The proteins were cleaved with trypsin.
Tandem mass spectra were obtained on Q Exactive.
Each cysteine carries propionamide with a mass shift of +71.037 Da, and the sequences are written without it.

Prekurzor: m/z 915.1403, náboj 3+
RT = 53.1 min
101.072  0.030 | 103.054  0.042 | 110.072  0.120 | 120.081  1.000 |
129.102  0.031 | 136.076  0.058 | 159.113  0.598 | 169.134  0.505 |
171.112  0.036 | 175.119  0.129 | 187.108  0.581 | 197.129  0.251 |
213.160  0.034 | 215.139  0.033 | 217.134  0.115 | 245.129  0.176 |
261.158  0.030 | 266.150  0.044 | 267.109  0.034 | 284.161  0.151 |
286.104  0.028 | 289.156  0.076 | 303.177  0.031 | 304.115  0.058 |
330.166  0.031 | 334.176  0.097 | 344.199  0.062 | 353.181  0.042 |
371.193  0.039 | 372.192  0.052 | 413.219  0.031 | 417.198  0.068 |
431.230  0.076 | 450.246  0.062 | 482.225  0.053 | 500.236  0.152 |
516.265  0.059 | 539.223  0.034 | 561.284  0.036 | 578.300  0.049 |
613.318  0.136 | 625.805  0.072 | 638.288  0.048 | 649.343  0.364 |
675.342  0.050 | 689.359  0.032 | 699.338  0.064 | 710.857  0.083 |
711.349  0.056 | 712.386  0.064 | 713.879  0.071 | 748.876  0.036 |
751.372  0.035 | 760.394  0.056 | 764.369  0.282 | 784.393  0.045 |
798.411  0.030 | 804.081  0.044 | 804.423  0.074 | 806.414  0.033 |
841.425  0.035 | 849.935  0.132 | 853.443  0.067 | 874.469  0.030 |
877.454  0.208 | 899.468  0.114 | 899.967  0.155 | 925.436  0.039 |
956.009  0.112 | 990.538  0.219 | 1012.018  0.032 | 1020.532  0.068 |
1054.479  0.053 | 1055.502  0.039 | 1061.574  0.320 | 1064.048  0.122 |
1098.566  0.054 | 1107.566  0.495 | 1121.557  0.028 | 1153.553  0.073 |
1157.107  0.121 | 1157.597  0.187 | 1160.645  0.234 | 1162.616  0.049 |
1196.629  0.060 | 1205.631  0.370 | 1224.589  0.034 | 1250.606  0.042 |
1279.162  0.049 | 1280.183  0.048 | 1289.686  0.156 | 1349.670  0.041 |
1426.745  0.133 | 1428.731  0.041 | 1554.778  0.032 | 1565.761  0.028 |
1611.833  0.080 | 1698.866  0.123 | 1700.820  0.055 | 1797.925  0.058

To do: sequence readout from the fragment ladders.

The precursor's neutral mass is 2742.399 Da, given m/z 915.1403 and charge 3+.

From the C-terminus, the y series, with water plus one proton (19.018) as its origin:
y1 175.119: +156.101 = R
y2 303.177: +128.058 = Q
y3 450.246: +147.069 = F
y4 578.300: +128.054 = Q
y5 649.343: +71.043 = A
y6 764.369: +115.026 = D
y7 877.454: +113.085 = L/I
y8 990.538: +113.084 = L/I
y9 1061.574: +71.036 = A
y10 1160.645: +99.071 = V
y11 1289.686: +129.041 = E
y12 1426.745: +137.059 = H
y14 1611.833: +185.088 = perhaps A + N, or G + Q (order unknown)
y15 1698.866: +87.033 = S
y16 1797.925: +99.059 = V
From: last y ion; to: whole peptide (MH+); difference: 945.48 = an unresolved gap

The b ions, taken from the N-terminus, build up from a proton (1.007):
b2 187.108: +186.101 = perhaps S + V (order unknown)
b3 334.176: +147.068 = F
b4 431.230: +97.054 = P

Given the precursor mass, the b ion at 431.230 and the y ion at 1797.925 break bonds that are 515.26 apart: an unresolved gap

Combined: <gap 186.101>FP<gap 515.26>VS<gap 185.088>HEVALLDAQFQR. These steps give only the mass of each gap. Leu and Ile weigh the same, so both are written L.

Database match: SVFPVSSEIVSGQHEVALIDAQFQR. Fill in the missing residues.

SV accounts for the 186.101 gap (calc. 186.100).
VSSEI accounts for the 515.26 gap (calc. 515.259).
GQ accounts for the 185.088 gap (calc. 185.080).
Calculated mass 2742.398 Da; observed 2742.399 Da.

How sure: confident
Ions assigned:
101.072: imm. Q
110.072: imm. H
120.081: imm. F
159.113: a2
169.134: PV-CO internal
171.112: VA internal
175.119: y1
187.108: b2
197.129: PV internal
213.160: IV internal
217.134: FP-CO internal
245.129: FP internal
266.150: PVS-H2O internal
267.109: HE internal
284.161: PVS internal
286.104: SSE-H2O internal
303.177: y2
304.115: SSE internal
330.166: SEI internal
334.176: b3
344.199: VFP internal
371.193: PVSS internal
413.219: b4-H2O
417.198: SSEI internal
431.230: b4
450.246: y3
500.236: PVSSE internal
561.284: y4-NH3
578.300: y4
613.318: PVSSEI internal
649.343: y5
713.879: y12++
764.369: y6
804.081: y22+++
806.414: y14++
841.425: y15-NH3++
849.935: y15++
877.454: y7
899.468: y16++
899.967: y16++ 13C
956.009: y17++
990.538: y8
1012.018: y18-NH3++
1020.532: y18++
1061.574: y9
1064.048: y19++
1098.566: y20-H2O++
1107.566: y20++
1157.107: y21++
1160.645: y10
1196.629: y22-H2O++
1205.631: y22++
1279.162: y23++
1289.686: y11
1426.745: y12
1565.761: b15-H2O
1611.833: y14
1698.866: y15
1797.925: y16